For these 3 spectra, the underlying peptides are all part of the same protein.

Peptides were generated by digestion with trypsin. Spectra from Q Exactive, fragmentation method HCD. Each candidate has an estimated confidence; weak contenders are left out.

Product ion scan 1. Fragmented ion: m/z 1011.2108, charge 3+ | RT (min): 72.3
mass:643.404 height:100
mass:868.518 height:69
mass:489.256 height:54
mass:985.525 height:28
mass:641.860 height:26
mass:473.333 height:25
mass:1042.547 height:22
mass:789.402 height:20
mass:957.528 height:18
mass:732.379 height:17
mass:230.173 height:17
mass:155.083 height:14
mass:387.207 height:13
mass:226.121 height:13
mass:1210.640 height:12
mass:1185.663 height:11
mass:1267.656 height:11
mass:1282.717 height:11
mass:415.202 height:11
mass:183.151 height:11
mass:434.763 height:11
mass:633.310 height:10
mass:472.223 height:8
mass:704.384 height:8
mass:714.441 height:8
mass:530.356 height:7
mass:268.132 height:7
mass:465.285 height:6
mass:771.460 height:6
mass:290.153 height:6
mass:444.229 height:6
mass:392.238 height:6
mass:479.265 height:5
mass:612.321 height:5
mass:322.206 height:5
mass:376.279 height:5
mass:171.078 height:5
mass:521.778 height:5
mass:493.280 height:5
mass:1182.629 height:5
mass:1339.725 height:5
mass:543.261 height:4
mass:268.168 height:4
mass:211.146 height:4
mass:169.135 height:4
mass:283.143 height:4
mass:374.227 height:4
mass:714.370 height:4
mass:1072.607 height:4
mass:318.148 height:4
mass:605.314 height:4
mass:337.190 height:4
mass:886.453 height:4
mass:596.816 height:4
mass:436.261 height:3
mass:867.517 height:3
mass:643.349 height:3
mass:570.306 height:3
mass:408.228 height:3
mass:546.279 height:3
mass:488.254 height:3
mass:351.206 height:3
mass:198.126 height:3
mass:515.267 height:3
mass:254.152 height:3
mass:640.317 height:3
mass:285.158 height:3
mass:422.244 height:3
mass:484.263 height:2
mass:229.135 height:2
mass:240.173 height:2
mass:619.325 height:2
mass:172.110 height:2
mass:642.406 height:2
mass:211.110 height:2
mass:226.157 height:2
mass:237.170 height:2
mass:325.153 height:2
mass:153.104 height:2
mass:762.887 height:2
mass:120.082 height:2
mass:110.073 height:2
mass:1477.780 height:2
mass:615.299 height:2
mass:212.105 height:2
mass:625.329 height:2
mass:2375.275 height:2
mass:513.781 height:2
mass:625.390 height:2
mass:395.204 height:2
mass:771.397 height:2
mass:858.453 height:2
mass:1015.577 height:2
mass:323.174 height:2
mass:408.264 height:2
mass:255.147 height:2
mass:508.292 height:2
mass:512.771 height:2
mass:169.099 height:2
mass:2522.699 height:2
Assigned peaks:
- y1, 376.279
- y2, 473.333
- y2++, 237.170
- y3, 530.356
- y4, 643.404
- y4++, 322.206
- y5, 714.441
- y6, 771.460
- y7, 868.518
- y7++, 434.763
- y8++, 508.292
- y9, 1072.607
- y10, 1185.663
- y11, 1282.717
- y11++, 641.860
- y12, 1339.725
- b2, 374.227
- b3, 489.256
- b4, 546.279
- b5, 633.310
- b6, 732.379
- b7, 789.402
- b8, 886.453
- b9, 985.525
- b10, 1042.547
- b12, 1210.640
- b13, 1267.656
- y4-H2O, 625.390
- b5-H2O, 615.299
- b6-H2O, 714.370
- b7-H2O, 771.397
- a5, 605.314
- a6, 704.384
- a9, 957.528
- internal GP, 155.083
- internal PA, 169.099
- internal P[+15.9949]G, 171.078
- internal PI-CO, 183.151
- internal PP[+15.9949], 211.110
- internal PI, 211.146
- internal GPA, 226.121
- internal VGP, 254.152
- internal GPP[+15.9949], 268.132
- internal GPI, 268.168
- internal GPAG, 283.143
- internal P[+15.9949]GF, 318.148
- internal PAGP, 323.174
- internal GPP[+15.9949]G, 325.153
- internal PVGP, 351.206
- internal PP[+15.9949]GF, 415.202
- internal PVGPA, 422.244
- internal PAGPI, 436.261
- internal P[+15.9949]GFPG, 472.223
- internal PVGPAG, 479.265
- internal PAGPIG, 493.280
- internal P[+15.9949]GFPGA, 543.261
- imm F, 120.082
- cleaved tag, 230.173
Candidate: [+229.1629]-GSDGSVGPVGPAGPIGSAGPP[+15.9949]GFPGAP[+15.9949]GPK[+229.1629] (prob. 0.90)

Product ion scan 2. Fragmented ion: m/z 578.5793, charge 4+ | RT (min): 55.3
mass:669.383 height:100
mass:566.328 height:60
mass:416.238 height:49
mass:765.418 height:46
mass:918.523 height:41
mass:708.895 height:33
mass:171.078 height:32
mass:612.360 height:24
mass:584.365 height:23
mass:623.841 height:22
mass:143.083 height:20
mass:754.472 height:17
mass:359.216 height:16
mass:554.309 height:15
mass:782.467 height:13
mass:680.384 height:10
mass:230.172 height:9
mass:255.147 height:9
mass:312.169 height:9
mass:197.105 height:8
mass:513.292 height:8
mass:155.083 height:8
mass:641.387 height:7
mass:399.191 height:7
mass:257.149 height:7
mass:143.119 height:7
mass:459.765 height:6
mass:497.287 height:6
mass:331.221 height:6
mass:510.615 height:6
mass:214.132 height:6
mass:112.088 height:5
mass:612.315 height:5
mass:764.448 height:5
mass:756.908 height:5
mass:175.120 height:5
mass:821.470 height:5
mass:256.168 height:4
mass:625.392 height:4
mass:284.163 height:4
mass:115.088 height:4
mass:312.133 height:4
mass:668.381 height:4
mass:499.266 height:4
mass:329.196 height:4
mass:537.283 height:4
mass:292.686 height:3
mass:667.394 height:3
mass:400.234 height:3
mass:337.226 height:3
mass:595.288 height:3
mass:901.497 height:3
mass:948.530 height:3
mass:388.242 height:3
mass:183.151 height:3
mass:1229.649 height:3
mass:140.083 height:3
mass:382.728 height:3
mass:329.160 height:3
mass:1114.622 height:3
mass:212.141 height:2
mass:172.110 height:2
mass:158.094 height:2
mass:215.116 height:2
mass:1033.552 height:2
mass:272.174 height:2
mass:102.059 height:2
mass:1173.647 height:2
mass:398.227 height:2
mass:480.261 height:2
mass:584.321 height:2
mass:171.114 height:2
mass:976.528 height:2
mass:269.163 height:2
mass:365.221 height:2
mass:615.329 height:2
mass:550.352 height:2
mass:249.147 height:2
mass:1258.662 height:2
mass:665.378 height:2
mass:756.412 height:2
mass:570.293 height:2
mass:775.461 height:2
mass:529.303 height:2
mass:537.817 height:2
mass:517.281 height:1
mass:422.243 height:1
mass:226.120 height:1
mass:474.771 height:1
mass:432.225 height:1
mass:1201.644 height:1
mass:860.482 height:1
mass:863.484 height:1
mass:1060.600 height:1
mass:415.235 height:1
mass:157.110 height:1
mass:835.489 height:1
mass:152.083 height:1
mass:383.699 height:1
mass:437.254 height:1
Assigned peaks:
- y1, 175.120
- y2, 272.174
- y3, 329.196
- y4, 400.234
- y5, 497.287
- y5++, 249.147
- y6, 554.309
- y7, 667.394
- y8, 764.448
- y8++, 382.728
- y9, 821.470
- y10, 918.523
- y10++, 459.765
- y11++, 537.817
- y12++, 566.328
- y13++, 623.841
- y14++, 680.384
- y15++, 708.895
- y16++, 765.418
- y16+++, 510.615
- y20++, 948.530
- y20++++, 474.771
- b1, 359.216
- b2, 416.238
- b3, 513.292
- b4, 612.360
- b5, 669.383
- b6, 782.467
- y1-H2O, 157.110
- y1-NH3, 158.094
- y2-NH3, 255.147
- y3-NH3, 312.169
- y5-NH3, 480.261
- y6-NH3, 537.283
- y10-NH3, 901.497
- y11-NH3++, 529.303
- y12-NH3, 1114.622
- y13-NH3, 1229.649
- y13-NH3++, 615.329
- y16-H2O++, 756.412
- y16-NH3++, 756.908
- b2-H2O, 398.227
- a1, 331.221
- a2, 388.242
- a4, 584.365
- a5, 641.387
- a6, 754.472
- internal P[+15.9949]G-CO, 143.083
- internal GL-CO, 143.119
- internal GP, 155.083
- internal P[+15.9949]G, 171.078
- internal GL, 171.114
- internal GR, 214.132
- internal GPA, 226.120
- internal GLP[+15.9949], 284.163
- internal DGR, 329.160
- internal PGPI, 365.221
- internal P[+15.9949]GID, 399.191
- internal PGPIG, 422.243
- internal P[+15.9949]GIDGR, 612.315
- imm R-NH3, 112.088
- cleaved tag, 230.172
Candidate: [+229.1629]-EGPVGLP[+15.9949]GIDGRPGPIGPAGPR (prob. 0.90)

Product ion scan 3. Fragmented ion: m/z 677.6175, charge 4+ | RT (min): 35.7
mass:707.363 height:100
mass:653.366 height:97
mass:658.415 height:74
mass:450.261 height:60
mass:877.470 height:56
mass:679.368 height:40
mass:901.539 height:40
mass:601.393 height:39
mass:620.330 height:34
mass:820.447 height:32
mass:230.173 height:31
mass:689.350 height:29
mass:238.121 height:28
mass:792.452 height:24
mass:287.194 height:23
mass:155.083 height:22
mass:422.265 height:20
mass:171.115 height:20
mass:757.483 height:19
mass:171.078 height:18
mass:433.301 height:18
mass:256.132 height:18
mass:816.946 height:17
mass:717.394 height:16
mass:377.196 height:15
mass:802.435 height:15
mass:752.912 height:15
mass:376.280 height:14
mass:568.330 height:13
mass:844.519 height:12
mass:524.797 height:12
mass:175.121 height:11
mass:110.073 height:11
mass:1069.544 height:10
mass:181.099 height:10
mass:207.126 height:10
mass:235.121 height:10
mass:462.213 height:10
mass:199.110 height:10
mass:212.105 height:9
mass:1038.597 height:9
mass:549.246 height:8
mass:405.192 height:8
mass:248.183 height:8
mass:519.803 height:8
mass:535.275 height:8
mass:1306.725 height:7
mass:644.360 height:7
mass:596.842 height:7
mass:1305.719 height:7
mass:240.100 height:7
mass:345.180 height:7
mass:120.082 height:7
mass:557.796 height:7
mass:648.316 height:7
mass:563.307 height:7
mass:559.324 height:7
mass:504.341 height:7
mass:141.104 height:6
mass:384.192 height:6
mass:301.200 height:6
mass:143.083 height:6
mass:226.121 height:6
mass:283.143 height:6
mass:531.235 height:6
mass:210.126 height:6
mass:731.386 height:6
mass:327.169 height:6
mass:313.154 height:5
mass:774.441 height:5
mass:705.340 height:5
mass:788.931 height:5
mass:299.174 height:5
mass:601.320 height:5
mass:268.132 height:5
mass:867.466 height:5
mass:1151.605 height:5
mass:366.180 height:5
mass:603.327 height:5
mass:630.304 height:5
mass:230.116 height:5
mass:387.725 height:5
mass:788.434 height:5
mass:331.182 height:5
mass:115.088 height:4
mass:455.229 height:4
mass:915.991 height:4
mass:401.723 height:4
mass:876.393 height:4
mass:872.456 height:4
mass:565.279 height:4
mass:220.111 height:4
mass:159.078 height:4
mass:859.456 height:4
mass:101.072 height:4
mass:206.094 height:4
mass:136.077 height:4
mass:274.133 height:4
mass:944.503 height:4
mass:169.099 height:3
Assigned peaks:
- y1, 376.280
- y2, 433.301
- y3, 504.341
- y4, 601.393
- y4++, 301.200
- y5, 658.415
- y6, 757.483
- y7, 844.519
- y8, 901.539
- y9, 1038.597
- y9++, 519.803
- y10++, 568.330
- y11++, 596.842
- y12, 1305.719
- y12++, 653.366
- y14++, 717.394
- y15++, 752.912
- y16++, 788.434
- y17++, 816.946
- y18++, 867.466
- y19++, 915.991
- y20++, 944.503
- b1, 287.194
- b2, 450.261
- b3, 563.307
- b4, 620.330
- b5, 707.363
- b6, 820.447
- b7, 877.470
- y10-H2O++, 559.324
- y12-H2O++, 644.360
- b5-H2O, 689.350
- b6-H2O, 802.435
- b7-H2O, 859.456
- a2, 422.265
- a5, 679.368
- a6, 792.452
- internal AA-CO, 115.088
- internal PA-CO, 141.104
- internal AA, 143.083
- internal GP, 155.083
- internal TG, 159.078
- internal PA, 169.099
- internal P[+15.9949]G, 171.078
- internal IG, 171.115
- internal PT-H2O, 181.099
- internal PT, 199.110
- internal PH-CO, 207.126
- internal TGA-H2O, 212.105
- internal GPA, 226.121
- internal TGA, 230.116
- internal PH, 235.121
- internal GPT-H2O, 238.121
- internal GPT, 256.132
- internal P[+15.9949]GP, 268.132
- internal GPAG, 283.143
- internal GPTG, 313.154
- internal PTGA, 327.169
- internal P[+15.9949]GPH, 405.192
- internal PTGAAG, 455.229
- internal P[+15.9949]GPHG, 462.213
- internal P[+15.9949]GPHGS, 549.246
- imm H, 110.073
- imm Y, 136.077
- cleaved tag, 230.173
- y16++ iso1, 788.931
- y12 iso1, 1306.725
Candidate: [+229.1629]-GYP[+15.9949]GSIGPTGAAGAP[+15.9949]GPHGSVGPAGK[+229.1629] (prob. 0.90)

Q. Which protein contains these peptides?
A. Collagen alpha-2(I) chain (Col1a2, Q01149, Mus musculus).

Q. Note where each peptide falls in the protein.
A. GSDGSVGPVGPAGPIGSAGPPGFPGAPGPK (241-270), EGPVGLPGIDGRPGPIGPAGPR (471-492), GYPGSIGPTGAAGAPGPHGSVGPAGK (955-980).

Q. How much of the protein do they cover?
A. 6% coverage, from 78 of 1372 residues.